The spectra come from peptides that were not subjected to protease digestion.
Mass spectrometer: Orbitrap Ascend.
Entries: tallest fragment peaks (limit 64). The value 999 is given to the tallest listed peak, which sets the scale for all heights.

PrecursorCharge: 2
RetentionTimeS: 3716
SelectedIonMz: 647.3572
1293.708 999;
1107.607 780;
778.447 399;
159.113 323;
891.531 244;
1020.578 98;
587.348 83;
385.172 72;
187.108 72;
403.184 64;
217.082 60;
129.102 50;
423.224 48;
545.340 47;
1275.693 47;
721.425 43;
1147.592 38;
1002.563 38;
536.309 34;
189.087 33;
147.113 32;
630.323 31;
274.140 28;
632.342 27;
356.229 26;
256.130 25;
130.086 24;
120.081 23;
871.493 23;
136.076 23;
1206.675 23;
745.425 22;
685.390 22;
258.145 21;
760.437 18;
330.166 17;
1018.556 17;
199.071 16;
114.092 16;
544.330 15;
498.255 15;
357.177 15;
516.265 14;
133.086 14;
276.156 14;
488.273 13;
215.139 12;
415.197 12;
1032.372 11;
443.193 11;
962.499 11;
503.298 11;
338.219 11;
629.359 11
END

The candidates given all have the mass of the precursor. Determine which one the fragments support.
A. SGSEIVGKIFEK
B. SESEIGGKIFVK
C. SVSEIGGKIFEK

SVSEIGGKIFEK, choice C. b and y ion matches: 9 for A, 4 for B and 17 for C.

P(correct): 0.99
Peak labels: 147.113 -> y1 | 276.156 -> y2 | 423.224 -> y3 | 536.309 -> y4 | 721.425 -> y6 | 778.447 -> y7 | 891.531 -> y8 | 1020.578 -> y9 | 1107.607 -> y10 | 1206.675 -> y11 | 187.108 -> b2 | 274.140 -> b3 | 403.184 -> b4 | 516.265 -> b5 | 871.493 -> b9 | 1018.556 -> b10 | 1147.592 -> b11 | 129.102 -> y1-H2O | 130.086 -> y1-NH3 | 258.145 -> y2-H2O | 760.437 -> y7-H2O | 1002.563 -> y9-H2O | 256.130 -> b3-H2O | 385.172 -> b4-H2O | 498.255 -> b5-H2O | 159.113 -> a2 | 488.273 -> a5 | 1293.708 -> precursor | 189.087 -> int SE-CO | 199.071 -> int SE-H2O | 217.082 -> int SE | 330.166 -> int SEI | 356.229 -> int IGGK | 357.177 -> int EIGG | 120.081 -> F immonium